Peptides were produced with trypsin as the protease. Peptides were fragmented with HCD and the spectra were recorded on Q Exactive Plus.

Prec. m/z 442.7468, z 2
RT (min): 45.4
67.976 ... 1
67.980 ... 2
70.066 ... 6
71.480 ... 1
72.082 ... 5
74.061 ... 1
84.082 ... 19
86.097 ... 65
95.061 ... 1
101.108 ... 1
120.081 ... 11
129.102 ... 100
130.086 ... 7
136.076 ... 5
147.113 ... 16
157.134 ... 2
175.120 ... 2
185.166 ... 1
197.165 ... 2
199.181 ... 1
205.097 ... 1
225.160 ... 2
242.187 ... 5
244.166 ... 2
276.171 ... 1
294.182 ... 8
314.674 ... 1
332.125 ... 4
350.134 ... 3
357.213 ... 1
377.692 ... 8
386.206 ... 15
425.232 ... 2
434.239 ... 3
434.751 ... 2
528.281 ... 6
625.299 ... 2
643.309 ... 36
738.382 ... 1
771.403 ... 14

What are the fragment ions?
147.113 y1
294.182 y2
528.281 y4
643.309 y5
771.403 y6
386.206 y6(2+)
242.187 b2
357.213 b3
738.382 b6
129.102 y1-18
130.086 y1-17
276.171 y2-18
625.299 y5-18
377.692 y6-17(2+)
225.160 b2-17
434.239 parent-17(2+)
332.125 internal DSF-18
350.134 internal DSF
84.082 immonium K-17
86.097 immonium L/I
101.108 immonium K
120.081 immonium F

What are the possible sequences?
LKDSFFK
Conf.: 90%